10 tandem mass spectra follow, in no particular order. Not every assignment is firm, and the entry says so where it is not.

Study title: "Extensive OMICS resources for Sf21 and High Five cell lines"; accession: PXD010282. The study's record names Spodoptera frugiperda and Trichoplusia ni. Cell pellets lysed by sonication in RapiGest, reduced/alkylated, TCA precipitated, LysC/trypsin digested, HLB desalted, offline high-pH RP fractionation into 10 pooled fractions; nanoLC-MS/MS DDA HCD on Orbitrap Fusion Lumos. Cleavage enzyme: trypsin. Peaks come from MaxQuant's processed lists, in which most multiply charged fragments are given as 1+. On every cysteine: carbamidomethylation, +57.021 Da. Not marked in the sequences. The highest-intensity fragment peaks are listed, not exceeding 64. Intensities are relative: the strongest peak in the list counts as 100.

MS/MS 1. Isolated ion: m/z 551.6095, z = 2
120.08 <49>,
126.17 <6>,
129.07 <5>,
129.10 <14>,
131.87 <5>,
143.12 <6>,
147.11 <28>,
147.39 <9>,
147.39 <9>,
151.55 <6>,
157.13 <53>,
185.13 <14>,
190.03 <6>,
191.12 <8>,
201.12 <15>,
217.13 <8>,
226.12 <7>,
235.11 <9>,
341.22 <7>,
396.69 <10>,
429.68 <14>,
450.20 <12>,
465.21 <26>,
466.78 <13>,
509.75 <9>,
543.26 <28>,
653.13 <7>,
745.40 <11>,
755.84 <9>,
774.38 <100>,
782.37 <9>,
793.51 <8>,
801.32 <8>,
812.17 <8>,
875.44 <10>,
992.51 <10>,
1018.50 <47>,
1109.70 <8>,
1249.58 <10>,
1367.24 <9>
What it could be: no peptide assigned

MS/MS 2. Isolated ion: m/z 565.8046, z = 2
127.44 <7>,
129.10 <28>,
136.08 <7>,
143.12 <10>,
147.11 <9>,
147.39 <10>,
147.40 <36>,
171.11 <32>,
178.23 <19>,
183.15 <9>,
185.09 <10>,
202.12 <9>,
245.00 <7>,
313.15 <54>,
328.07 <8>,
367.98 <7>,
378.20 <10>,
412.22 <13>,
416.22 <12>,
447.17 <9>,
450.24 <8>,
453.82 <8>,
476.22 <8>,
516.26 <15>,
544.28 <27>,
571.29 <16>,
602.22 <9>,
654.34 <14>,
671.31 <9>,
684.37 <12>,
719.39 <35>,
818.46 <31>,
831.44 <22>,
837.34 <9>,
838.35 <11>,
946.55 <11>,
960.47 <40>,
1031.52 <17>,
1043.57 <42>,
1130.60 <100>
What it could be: no reliable match

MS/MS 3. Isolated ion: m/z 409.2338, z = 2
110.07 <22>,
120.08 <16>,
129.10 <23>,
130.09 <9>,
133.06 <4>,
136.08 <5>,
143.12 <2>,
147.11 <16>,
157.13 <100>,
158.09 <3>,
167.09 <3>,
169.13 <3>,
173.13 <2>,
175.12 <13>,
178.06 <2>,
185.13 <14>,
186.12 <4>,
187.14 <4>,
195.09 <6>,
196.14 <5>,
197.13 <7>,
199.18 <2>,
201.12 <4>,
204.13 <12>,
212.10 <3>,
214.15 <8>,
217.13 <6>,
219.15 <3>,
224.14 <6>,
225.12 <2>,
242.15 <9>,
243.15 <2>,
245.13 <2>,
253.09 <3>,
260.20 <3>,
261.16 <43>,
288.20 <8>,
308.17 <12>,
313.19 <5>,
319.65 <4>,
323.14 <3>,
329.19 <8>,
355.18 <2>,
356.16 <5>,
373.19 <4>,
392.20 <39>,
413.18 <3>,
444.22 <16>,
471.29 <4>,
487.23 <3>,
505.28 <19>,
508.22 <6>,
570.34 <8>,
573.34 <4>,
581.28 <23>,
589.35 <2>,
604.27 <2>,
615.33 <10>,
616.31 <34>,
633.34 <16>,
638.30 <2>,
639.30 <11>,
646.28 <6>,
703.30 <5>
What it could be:
#1 AIQLMGGK 95%
Fragment assignments:
157.13  a2
261.16  y3
392.20  y4
616.31  y6-NH3
129.10  y1-H2O
505.28  y5
147.11  y1
633.34  y6
185.13  b2
204.13  y2
130.09  y1-NH3
242.15  int IQ
214.15  int IQ-CO
313.19  b3
373.19  int QLM
186.12  y2-H2O
245.13  int LM
243.15  y3-H2O

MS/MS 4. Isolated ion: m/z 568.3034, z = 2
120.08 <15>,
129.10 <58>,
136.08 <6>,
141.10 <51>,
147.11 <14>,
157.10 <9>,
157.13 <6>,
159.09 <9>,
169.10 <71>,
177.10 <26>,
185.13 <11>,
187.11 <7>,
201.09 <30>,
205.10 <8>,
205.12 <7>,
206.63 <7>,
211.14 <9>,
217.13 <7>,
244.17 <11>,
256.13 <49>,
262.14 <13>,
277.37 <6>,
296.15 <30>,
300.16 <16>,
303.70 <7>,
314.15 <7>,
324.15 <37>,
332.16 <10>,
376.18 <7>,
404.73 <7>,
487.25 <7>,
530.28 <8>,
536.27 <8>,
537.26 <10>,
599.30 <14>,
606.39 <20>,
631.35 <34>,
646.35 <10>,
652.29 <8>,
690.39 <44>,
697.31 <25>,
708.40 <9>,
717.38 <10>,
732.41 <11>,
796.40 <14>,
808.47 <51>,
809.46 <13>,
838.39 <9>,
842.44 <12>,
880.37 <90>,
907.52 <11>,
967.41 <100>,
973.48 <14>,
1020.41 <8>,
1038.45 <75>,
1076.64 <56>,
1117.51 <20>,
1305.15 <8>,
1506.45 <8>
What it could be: no reliable match

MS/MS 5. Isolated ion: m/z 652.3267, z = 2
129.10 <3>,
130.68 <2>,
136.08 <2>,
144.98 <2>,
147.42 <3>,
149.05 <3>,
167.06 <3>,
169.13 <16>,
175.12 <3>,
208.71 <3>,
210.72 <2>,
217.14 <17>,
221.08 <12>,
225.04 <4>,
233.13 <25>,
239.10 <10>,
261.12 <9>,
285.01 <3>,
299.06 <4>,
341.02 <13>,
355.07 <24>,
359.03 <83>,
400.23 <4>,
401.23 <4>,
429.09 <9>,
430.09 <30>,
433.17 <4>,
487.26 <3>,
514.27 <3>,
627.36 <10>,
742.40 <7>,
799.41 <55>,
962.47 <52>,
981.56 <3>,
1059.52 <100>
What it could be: unknown

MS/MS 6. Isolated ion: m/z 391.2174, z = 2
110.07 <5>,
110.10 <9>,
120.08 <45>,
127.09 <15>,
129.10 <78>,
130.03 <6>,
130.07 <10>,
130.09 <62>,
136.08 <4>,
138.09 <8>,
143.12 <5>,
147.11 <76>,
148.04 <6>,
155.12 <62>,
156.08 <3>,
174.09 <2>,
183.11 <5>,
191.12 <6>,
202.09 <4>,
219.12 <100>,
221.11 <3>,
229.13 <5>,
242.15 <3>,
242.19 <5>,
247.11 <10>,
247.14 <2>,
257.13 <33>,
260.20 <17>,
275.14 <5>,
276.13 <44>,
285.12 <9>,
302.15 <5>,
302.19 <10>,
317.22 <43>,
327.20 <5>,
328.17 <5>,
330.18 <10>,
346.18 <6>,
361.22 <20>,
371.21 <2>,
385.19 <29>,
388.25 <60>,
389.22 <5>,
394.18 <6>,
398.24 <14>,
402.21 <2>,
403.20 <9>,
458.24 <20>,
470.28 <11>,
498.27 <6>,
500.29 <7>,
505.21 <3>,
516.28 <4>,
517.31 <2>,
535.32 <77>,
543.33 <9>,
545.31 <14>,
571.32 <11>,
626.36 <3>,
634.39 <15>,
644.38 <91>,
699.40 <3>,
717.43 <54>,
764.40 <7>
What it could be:
#1 M[+15.9949]VFAGLK 95%
Fragment assignments:
219.12  a2
129.10  y1-H2O
535.32  y5
147.11  y1
130.09  y1-NH3
388.25  y4
120.08  F immonium
276.13  int FAG
317.22  y3
458.24  b5-CH4SO
260.20  y2
634.39  y6
571.32  b6-CH4SO
330.18  b3-CH4SO
247.11  b2
394.18  b3
183.11  b2-CH4SO
389.22  int FAGL
242.19  y2-H2O
242.15  int AGL
247.14  int VF

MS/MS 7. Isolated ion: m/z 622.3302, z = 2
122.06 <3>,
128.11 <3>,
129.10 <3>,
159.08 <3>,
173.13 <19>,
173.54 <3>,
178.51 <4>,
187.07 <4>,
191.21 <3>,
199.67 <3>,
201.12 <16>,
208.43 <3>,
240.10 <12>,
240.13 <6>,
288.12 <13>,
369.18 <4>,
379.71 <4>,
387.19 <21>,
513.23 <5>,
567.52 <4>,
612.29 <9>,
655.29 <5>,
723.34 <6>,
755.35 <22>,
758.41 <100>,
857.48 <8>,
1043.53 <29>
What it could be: none found

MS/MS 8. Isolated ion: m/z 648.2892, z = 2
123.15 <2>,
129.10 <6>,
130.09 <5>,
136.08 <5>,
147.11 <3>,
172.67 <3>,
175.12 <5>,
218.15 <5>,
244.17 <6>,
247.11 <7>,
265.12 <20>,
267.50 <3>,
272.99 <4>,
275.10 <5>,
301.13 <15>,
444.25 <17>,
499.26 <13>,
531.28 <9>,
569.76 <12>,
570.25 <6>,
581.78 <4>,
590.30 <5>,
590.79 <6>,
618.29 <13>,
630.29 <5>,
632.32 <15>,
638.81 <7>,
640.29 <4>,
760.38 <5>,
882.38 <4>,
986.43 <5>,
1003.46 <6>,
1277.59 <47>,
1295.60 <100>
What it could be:
#1 EYENQTSPEAK 98%
Fragment assignments:
265.12  a2
444.25  y4
632.32  y6
531.28  y5
129.10  y1-H2O
1003.46  y9
218.15  y2
760.38  y7
136.08  Y immonium
130.09  y1-NH3
275.10  b2-H2O
986.43  y9-NH3
147.11  y1

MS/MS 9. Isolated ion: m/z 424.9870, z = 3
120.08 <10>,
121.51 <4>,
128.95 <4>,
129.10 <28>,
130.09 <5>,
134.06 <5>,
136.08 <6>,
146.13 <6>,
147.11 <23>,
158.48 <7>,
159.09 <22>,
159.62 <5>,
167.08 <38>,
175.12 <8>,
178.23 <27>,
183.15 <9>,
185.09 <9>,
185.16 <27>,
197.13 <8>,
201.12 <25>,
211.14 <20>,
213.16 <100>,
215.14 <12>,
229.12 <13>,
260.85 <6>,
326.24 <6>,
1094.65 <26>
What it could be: no peptide assigned

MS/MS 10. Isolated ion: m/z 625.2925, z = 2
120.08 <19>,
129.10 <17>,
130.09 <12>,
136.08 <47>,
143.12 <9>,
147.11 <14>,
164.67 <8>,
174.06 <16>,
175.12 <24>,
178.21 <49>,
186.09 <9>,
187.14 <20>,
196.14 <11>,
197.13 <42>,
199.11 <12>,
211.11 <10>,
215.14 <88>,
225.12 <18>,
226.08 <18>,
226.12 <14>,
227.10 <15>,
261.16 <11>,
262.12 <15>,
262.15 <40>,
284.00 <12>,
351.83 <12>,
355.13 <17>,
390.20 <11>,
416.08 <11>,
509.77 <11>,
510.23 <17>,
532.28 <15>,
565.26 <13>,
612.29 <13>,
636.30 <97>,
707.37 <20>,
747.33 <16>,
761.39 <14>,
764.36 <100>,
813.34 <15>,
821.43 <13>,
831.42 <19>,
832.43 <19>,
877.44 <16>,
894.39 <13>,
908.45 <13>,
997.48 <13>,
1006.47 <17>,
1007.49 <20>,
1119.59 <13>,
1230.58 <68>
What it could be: no peptide assigned